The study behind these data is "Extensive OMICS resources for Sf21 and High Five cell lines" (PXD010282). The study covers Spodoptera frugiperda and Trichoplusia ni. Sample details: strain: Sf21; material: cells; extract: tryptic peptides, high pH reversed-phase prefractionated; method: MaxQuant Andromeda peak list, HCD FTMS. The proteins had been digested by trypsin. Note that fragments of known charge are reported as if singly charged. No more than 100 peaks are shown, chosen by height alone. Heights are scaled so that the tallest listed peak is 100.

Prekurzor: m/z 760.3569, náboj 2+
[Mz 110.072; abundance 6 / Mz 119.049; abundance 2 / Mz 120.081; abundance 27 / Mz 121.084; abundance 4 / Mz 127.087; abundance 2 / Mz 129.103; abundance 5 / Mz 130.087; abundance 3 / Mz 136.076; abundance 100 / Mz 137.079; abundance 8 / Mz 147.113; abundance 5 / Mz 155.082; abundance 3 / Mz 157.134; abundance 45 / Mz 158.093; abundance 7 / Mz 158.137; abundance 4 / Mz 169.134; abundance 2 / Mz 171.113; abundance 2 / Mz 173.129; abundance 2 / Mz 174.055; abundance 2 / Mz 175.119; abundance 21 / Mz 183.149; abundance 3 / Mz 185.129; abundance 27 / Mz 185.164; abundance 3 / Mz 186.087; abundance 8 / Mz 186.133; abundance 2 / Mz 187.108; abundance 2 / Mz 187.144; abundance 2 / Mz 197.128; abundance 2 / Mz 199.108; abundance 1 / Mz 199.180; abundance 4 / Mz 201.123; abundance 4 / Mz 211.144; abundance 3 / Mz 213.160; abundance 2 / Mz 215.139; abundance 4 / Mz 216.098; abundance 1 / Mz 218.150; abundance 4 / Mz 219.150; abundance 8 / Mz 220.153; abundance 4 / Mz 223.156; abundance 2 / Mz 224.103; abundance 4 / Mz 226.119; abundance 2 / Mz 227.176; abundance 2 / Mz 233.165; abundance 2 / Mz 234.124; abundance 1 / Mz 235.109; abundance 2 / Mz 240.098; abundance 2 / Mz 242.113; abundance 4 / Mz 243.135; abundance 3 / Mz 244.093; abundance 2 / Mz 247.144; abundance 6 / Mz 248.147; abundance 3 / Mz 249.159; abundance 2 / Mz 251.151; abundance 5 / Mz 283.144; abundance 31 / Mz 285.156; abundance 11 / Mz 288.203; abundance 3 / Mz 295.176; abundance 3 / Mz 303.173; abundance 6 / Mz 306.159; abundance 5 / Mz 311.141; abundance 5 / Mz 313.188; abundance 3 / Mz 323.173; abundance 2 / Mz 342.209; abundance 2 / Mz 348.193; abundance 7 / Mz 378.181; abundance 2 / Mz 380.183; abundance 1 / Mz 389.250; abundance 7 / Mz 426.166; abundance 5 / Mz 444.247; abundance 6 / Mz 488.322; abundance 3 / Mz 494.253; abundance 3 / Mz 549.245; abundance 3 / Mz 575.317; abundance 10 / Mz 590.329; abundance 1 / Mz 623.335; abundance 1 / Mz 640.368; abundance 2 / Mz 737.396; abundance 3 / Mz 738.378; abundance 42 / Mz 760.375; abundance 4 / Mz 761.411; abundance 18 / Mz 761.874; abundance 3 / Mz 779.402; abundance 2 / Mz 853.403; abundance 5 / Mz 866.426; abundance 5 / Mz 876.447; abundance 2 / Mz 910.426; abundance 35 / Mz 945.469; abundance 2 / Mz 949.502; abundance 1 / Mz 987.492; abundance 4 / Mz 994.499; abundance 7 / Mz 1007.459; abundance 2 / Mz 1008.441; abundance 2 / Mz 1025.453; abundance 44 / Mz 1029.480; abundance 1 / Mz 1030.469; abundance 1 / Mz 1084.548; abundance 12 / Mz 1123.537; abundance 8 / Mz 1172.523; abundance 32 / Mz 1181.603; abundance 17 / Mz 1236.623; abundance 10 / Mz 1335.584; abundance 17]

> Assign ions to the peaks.
y1	175.12
y2	288.20
y3	389.25
y5	575.32
y6	738.38
y7	853.40
y8	910.43
y9	1025.45
y10	1172.52
y11	1335.58
b2	185.13
b3	348.19
y1-NH3	158.09
a2	157.13
TI-CO internal	187.14
TI-H2O internal	197.13
TI internal	215.14
YF-CO internal	283.14
YF internal	311.14
YFD internal	426.17
immonium F	120.08
immonium Y	136.08
immonium F isotope	121.08
immonium Y isotope	137.08
a2 isotope	158.14
b2 isotope	186.13

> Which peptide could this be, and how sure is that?
AIYFDGDYGETIR (secure)

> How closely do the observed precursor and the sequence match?
The theoretical m/z is 760.3568, which gives an error of +0.1 ppm.

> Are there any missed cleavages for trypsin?
It has none.

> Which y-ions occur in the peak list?
y1, y2, y3, y5, y6, y7, y8, y9, y10 and y11.

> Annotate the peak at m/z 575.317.
m/z 575.317 represents y5, namely the last 5 residues (GETIR), charge 1+.